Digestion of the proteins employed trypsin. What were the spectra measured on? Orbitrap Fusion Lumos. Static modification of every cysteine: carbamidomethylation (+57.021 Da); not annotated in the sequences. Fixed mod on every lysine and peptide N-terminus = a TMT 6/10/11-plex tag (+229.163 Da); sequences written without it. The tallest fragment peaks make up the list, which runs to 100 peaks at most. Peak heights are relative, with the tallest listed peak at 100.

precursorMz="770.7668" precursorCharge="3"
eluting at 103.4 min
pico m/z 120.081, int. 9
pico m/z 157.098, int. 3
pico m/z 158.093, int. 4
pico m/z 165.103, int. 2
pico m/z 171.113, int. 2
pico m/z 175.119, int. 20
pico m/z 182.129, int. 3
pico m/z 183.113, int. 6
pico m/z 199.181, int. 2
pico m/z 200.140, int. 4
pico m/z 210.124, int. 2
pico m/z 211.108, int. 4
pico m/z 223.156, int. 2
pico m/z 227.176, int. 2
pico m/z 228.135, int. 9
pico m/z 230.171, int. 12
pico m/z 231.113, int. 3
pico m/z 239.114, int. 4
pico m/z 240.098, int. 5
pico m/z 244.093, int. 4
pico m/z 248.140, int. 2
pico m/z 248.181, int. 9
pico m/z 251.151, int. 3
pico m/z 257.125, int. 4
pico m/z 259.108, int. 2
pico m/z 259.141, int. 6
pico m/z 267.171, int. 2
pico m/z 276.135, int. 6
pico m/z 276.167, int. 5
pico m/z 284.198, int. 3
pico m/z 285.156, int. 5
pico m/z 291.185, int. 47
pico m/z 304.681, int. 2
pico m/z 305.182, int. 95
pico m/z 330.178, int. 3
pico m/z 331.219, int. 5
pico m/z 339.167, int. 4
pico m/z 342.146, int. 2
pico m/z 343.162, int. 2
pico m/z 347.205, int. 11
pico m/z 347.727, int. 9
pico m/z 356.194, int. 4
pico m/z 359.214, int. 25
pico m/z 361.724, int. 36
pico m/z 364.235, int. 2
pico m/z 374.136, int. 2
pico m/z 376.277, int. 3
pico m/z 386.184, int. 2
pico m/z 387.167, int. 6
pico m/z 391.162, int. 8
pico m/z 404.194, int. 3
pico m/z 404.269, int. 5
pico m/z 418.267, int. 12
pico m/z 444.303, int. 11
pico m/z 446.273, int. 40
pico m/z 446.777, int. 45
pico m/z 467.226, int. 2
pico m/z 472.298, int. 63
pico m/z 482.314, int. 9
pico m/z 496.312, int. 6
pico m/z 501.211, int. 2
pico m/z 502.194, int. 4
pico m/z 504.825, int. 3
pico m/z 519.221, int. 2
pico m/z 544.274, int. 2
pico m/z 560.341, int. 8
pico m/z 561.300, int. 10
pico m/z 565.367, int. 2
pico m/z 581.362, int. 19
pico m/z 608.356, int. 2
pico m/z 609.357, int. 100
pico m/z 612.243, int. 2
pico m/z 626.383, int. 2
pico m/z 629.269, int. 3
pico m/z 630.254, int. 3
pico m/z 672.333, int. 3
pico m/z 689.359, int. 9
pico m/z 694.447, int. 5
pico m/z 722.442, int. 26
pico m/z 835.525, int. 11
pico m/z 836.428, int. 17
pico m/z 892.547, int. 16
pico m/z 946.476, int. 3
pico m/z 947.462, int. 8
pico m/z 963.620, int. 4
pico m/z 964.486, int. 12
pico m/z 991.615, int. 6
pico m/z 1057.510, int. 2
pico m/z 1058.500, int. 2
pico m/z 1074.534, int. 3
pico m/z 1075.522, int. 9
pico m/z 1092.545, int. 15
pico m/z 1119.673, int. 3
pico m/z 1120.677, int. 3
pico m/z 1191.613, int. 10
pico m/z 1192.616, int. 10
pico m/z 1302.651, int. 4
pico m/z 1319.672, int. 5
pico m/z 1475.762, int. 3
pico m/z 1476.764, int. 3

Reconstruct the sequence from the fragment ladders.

Given a precursor m/z of 770.7668 and a charge of 3+, the neutral mass equals 2309.279 Da.

For the y series, read from the C-terminus and start from water plus a proton (19.018):
y1 175.119: +156.101 = R
y2 276.167: +101.048 = T
y3 347.205: +71.038 = A
y4 446.273: +99.068 = V
y5 561.300: +115.027 = D
y6 689.359: +128.059 = Q
y7 836.428: +147.069 = F
y8 964.486: +128.058 = Q
y9 1092.545: +128.059 = Q
y10 1191.613: +99.068 = V
y11 1319.672: +128.059 = Q
y? 1475.762: +156.090 = possibly R, or G + V (order not shown)
MH+ exceeds the last y ion by 834.52, corresponding to residues not identified by this step

b ions in order from the N-terminus, measured from a proton (1.007):
b1 359.214: +358.207 = E with the terminal +229.16
b2 472.298: +113.084 = L/I
b3 609.357: +137.059 = H
b4 722.442: +113.085 = L/I
b5 835.525: +113.083 = L/I
b6 892.547: +57.022 = G
b7 991.615: +99.068 = V
b8 1119.673: +128.058 = Q

The matched peptide reads ELHLLGVQVQQFQDVATR and has a calculated mass of 2309.269 Da. The ladders do not distinguish L from I.

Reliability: firm, 99%
Marked peaks: 175.119 y1, 276.167 y2, 347.205 y3, 446.273 y4, 561.300 y5, 689.359 y6, 836.428 y7, 964.486 y8, 1092.545 y9, 1191.613 y10, 1319.672 y11, 1475.762 y13, 359.214 b1, 472.298 b2, 609.357 b3, 305.182 b3²⁺, 722.442 b4, 361.724 b4²⁺, 835.525 b5, 418.267 b5²⁺, 892.547 b6, 446.777 b6²⁺, 991.615 b7, 496.312 b7²⁺, 1119.673 b8, 560.341 b8²⁺, 158.093 y1-NH3, 259.141 y2-NH3, 330.178 y3-NH3, 165.103 y3-H2O²⁺, 544.274 y5-NH3, 672.333 y6-NH3, 946.476 y8-H2O, 947.462 y8-NH3, 1074.534 y9-H2O, 1075.522 y9-NH3, 1302.651 y11-NH3, 331.219 a1, 444.303 a2, 581.362 a3, 694.447 a4, 963.620 a7, 157.098 int GV, 171.113 int LG, 199.181 int LL-CO, 200.140 int VQ-CO, 223.156 int LH-CO, 227.176 int LL, 228.135 int VQ, 244.093 int QD, 248.140 int QF-CO, 251.151 int LH, 257.125 int QQ, 276.135 int QF, 284.198 int LLG, 285.156 int GVQ, 343.162 int QDV, 356.194 int QVQ, 364.235 int LHL, 391.162 int FQD, 404.194 int QQF, 519.221 int QFQD, 120.081 imm F, 230.171 whole tag, 1120.677 b8 iso1, 1192.616 y10 iso1, 1476.764 y13 iso1